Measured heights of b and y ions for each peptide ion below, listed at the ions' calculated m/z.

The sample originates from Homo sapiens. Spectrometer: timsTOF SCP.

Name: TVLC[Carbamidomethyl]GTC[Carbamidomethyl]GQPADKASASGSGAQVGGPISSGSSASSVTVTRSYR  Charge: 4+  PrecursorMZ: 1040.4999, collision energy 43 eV
314.207 / 73 <b3>
531.260 / 83 <b5>
534.793 / 54 <y9++>
632.307 / 60 <b6>
729.371 / 64 <y14++>
809.372 / 44 <b16++>
949.982 / 100 <y19++>
977.418 / 31 <b9>
978.493 / 65 <y20++>
1028.027 / 13 <y21++>
1092.056 / 74 <y22++>
1228.112 / 52 <y26++>
1308.113 / 55 <b28++>

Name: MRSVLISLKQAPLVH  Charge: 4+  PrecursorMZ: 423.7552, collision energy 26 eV
255.145 / 25 <y2>
288.149 / 93 <b2>
368.229 / 42 <y3>
375.181 / 44 <b3>
394.228 / 70 <b7++>
396.740 / 65 <y7++>
465.282 / 36 <y4>
474.249 / 100 <b4>
496.798 / 52 <y9++>
536.319 / 50 <y5>
553.340 / 48 <y10++>
578.847 / 47 <b10++>
587.333 / 73 <b5>
700.417 / 79 <b6>
787.449 / 9 <b7>

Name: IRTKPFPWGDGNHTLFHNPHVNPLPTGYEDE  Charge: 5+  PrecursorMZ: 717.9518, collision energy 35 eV
263.087 / 93 <y2>
270.192 / 18 <b2>
298.698 / 100 <b5++>
371.240 / 53 <b3>
372.232 / 38 <b6++>
392.130 / 49 <y3>
420.758 / 80 <b7++>
499.335 / 72 <b4>
513.798 / 64 <b8++>
542.309 / 30 <b9++>
555.193 / 30 <y4>
596.388 / 41 <b5>
599.822 / 53 <b10++>
612.215 / 48 <y5>
628.333 / 59 <b11++>
685.354 / 47 <b12++>
685.815 / 26 <y12++>
743.456 / 67 <b6>
753.884 / 36 <b13++>
804.408 / 28 <b14++>
810.315 / 23 <y7>
860.950 / 6 <b15++>
923.399 / 26 <y8>
1003.013 / 39 <b17++>
1026.588 / 16 <b8>
1060.035 / 43 <b18++>
1198.637 / 31 <b10>
1226.625 / 45 <b21++>

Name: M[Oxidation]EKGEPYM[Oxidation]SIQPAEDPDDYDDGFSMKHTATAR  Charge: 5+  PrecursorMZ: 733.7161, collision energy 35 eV
277.085 / 46 <b2>
328.677 / 74 <y6++>
344.652 / 48 <b6++>
347.204 / 65 <y3>
405.180 / 7 <b3>
418.241 / 72 <y4>
426.184 / 100 <b7++>
458.245 / 45 <y8++>
462.202 / 17 <b4>
499.702 / 71 <b8++>
519.289 / 50 <y5>
543.218 / 41 <b9++>
575.295 / 61 <y10++>
591.244 / 29 <b5>
599.760 / 79 <b10++>
603.806 / 44 <y11++>
656.347 / 94 <y6>
661.320 / 28 <y12++>
663.789 / 83 <b11++>
688.297 / 40 <b6>
718.833 / 53 <y13++>
784.442 / 17 <y7>
800.365 / 30 <y14++>
812.355 / 55 <b14++>
851.360 / 8 <b7>
857.878 / 29 <y15++>
963.918 / 61 <y17++>
998.396 / 8 <b8>
1002.515 / 14 <y9>
1085.953 / 38 <y19++>
1149.583 / 15 <y10>

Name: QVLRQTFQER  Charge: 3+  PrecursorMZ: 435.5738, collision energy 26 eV
290.148 / 44 <y4++>
304.162 / 27 <y2>
341.218 / 47 <b3>
432.220 / 58 <y3>
482.752 / 19 <y7++>
497.319 / 33 <b4>
539.294 / 100 <y8++>
579.289 / 93 <y4>
588.828 / 69 <y9++>
625.378 / 33 <b5>
680.336 / 7 <y5>
726.426 / 31 <b6>
808.395 / 47 <y6>

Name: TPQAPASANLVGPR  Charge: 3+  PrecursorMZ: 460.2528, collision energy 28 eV
271.176 / 28 <y5++>
272.172 / 25 <y2>
327.166 / 25 <b3>
329.193 / 39 <y3>
398.203 / 39 <b4>
428.262 / 100 <y4>
495.256 / 40 <b5>
541.346 / 55 <y5>
566.293 / 49 <b6>
639.352 / 9 <y13++>
653.325 / 17 <b7>
655.389 / 12 <y6>
724.362 / 18 <b8>
813.458 / 24 <y8>
838.405 / 11 <b9>
951.489 / 19 <b10>
1107.579 / 28 <b12>

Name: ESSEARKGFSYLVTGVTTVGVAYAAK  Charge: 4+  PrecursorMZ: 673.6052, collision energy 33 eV
218.150 / 32 <y2>
289.187 / 6 <y3>
440.250 / 38 <y9++>
452.250 / 13 <y4>
523.287 / 82 <y5>
621.791 / 42 <b11++>
622.356 / 100 <y6>
678.333 / 42 <b12++>
679.377 / 53 <y7>
727.867 / 82 <b13++>
778.391 / 19 <b14++>
778.446 / 41 <y8>
788.390 / 42 <b7>
806.902 / 53 <b15++>
845.411 / 29 <b8>
856.436 / 6 <b16++>
879.493 / 18 <y9>
906.960 / 21 <b17++>
980.541 / 42 <y10>

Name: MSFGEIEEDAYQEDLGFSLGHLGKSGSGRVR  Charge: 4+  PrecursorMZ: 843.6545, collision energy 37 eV
552.212 / 38 <b5>
577.331 / 83 <y11++>
605.842 / 92 <y12++>
662.384 / 80 <y13++>
665.296 / 64 <b6>
779.434 / 11 <y15++>
794.339 / 56 <b7>
807.945 / 37 <y16++>
922.000 / 100 <y18++>
1050.551 / 49 <y20++>

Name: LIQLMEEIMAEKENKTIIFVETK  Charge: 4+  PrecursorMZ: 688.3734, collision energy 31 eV
227.175 / 72 <b2>
248.160 / 53 <y2>
355.234 / 59 <b3>
377.203 / 95 <y3>
468.318 / 57 <b4>
476.271 / 57 <y4>
596.850 / 59 <y10++>
623.340 / 21 <y5>
715.375 / 23 <b12++>
725.419 / 68 <y12++>
728.401 / 23 <b6>
736.424 / 56 <y6>
789.940 / 100 <y13++>
825.459 / 72 <y14++>
849.508 / 52 <y7>
890.979 / 66 <y15++>
950.556 / 68 <y8>
970.528 / 77 <b8>
1076.564 / 52 <y18++>
1192.694 / 35 <y10>

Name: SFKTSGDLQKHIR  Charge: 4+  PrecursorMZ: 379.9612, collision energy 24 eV
397.753 / 75 <y6++>
425.262 / 61 <y3>
455.267 / 45 <y7++>
483.778 / 64 <y8++>
527.294 / 100 <y9++>
553.357 / 75 <y4>
577.817 / 70 <y10++>
681.415 / 70 <y5>
723.331 / 11 <b7>
794.500 / 44 <y6>

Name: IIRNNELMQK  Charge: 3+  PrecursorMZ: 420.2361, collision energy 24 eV
260.152 / 96 <y4++>
275.171 / 66 <y2>
406.212 / 14 <y3>
497.319 / 93 <b4>
519.296 / 70 <y4>
573.308 / 77 <y9++>
611.362 / 85 <b5>
740.405 / 100 <b6>
853.489 / 31 <b7>

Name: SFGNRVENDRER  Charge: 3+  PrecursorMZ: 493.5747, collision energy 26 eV
230.635 / 100 <y3++>
345.170 / 69 <y5++>
409.691 / 52 <y6++>
459.225 / 25 <y7++>
460.263 / 33 <y3>
510.231 / 59 <b9++>
562.273 / 40 <b5>
622.808 / 49 <y10++>
696.342 / 33 <y11++>

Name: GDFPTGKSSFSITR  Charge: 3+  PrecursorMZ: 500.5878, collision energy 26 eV
276.167 / 94 <y2>
389.251 / 62 <y3>
463.259 / 56 <y8++>
476.283 / 65 <y4>
491.769 / 62 <y9++>
542.293 / 83 <y10++>
590.820 / 60 <y11++>
623.351 / 45 <y5>
664.354 / 89 <y12++>
703.341 / 64 <b7>
710.383 / 40 <y6>
797.415 / 100 <y7>
925.510 / 75 <y8>
982.532 / 33 <y9>